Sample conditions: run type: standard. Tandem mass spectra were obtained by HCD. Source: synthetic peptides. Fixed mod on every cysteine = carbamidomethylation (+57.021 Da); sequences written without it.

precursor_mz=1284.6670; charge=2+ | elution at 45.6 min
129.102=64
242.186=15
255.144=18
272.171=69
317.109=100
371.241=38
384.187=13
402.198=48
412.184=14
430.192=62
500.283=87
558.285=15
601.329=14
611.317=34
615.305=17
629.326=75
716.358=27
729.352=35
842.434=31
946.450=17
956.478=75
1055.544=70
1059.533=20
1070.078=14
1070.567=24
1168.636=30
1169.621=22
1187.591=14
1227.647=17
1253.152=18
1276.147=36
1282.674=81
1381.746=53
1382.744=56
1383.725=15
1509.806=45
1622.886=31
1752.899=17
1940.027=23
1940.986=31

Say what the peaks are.
272.171: y2+
371.241: y3+
500.283: y4+
615.305: y5+
729.352: y6+
842.434: y7+
956.478: y8+
1055.544: y9+
1168.636: y10+
1282.674: y11+
1381.746: y12+
1509.806: y13+
1622.886: y14+
1940.027: y17+
1070.078: y19++
317.109: b4+
430.192: b5+
558.285: b6+
629.326: b7+
716.358: b8+
946.450: b10+
1059.533: b11+
1187.591: b12+
255.144: y2-NH3+
412.184: b5-H2O+
611.317: b7-H2O+
402.198: a5+
601.329: a7+
1276.147: parent-NH3++
242.186: int(LK)
1382.744: y12+ isotope

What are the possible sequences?
#1 DSGGLKASTELQVNIVNLNDEVPR [secure, 99%]

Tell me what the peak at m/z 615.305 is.
Peak at m/z 615.305, assigned y5+: the last 5 residues (DEVPR), charge 1+.

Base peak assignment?
The ion at m/z 317.109 is b4+, corresponding to the first 4 residues (DSGG), charge 1+.

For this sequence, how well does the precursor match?
Calculation gives m/z 1284.6668, hence an error of +0.1 ppm.